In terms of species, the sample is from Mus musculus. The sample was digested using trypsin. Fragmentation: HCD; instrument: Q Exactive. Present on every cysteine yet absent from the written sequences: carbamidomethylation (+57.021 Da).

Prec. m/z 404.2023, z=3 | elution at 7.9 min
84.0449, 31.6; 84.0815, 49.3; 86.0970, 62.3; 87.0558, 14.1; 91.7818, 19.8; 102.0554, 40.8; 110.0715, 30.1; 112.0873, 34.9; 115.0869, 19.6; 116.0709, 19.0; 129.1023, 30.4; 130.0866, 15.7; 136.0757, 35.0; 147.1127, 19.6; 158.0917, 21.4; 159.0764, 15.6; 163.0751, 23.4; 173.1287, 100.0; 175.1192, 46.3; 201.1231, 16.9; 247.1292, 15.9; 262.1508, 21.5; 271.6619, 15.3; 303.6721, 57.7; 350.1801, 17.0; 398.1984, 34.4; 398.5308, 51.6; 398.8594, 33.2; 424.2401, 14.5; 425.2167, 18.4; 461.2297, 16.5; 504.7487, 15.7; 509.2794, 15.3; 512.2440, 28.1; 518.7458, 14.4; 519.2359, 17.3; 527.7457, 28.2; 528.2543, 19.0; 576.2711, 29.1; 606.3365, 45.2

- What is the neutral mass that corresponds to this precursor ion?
  First m/z − 1.00728, then × 3: 1209.585 Da.

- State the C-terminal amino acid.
  Arginine, R.

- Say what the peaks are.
  y(1) +R: 175.12
y(2) +S: 262.15
y(3) +Y: 425.22
y(4) +S: 512.24
y(8)^2: 527.75
b(5)^2: 350.18
b(8)^2 +SYS: 518.75
y(1)-17: 158.09
y(8)-17^2: 519.24
b(3)-17: 424.24
prec-18^3: 398.20
prec-17^3: 398.53
imm E-18: 84.04
imm E: 102.06
imm R-17: 112.09
imm Y: 136.08

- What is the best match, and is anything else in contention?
  RQREESYSR [0.99]

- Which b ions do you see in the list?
  b5 and b8.

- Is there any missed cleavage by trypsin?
  2 in total, after R1 and R3.

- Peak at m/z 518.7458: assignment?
  The ion at m/z 518.7458 is b(8)^2, corresponding to the first 8 residues (RQREESYS), charge 2+.

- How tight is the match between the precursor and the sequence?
  Expected m/z 404.2023; deviation 0.0 ppm.